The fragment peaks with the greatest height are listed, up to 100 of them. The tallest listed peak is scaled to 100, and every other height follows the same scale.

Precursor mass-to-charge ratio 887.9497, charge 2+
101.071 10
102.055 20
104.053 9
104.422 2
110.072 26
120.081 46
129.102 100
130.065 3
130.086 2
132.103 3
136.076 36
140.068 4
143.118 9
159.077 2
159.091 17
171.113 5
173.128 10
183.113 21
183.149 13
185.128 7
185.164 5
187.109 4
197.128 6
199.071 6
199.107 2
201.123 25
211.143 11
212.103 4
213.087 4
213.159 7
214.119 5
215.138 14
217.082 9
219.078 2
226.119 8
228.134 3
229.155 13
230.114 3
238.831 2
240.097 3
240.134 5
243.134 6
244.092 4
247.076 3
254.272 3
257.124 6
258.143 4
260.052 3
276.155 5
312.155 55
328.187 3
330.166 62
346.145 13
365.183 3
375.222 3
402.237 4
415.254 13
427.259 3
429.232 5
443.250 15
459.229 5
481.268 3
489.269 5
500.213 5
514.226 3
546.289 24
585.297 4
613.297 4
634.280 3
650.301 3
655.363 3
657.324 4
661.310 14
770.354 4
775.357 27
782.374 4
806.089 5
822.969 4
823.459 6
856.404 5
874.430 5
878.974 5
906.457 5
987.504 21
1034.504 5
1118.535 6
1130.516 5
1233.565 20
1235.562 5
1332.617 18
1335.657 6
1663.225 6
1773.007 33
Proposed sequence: LSEIVDMVLNDGNVEK (confidence 0.98)
Mods: none | Calculated mass: 1773.8819 Da | Error: +1.7 ppm | Explained intensity: 50% | Source protein: Sulfotransferase 1B1 (Sult1b1, Q9QWG7) | Organism: Mus musculus | Observed mass: 1773.885 Da
Fragment ions: 102.055 Imm-E | 104.053 Imm-M | 129.102 y1-H2O | 130.086 y1-NH3 | 173.128 a2 | 183.113 b2-H2O | 201.123 b2 | 258.143 y2-H2O | 276.155 y2 | 312.155 b3-H2O | 328.187 internal-IVD | 330.166 b3 | 346.145 internal-VDM | 375.222 y3 | 415.254 a4 | 429.232 internal-SEIV | 443.250 b4 | 459.229 internal-IVDM | 489.269 y4 | 546.289 y5 | 661.310 y6 | 775.357 y7 | 987.504 y9 | 1118.535 y10 | 1233.565 y11

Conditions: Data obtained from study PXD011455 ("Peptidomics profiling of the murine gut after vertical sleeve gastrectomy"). The sample was obtained from Mus musculus. The sample: extract: 80% acetonitrile supernatant, HLB solid phase extraction, reduced and alkylated peptides. Sample preparation did not include digestion with a protease. Instrument = Q Exactive.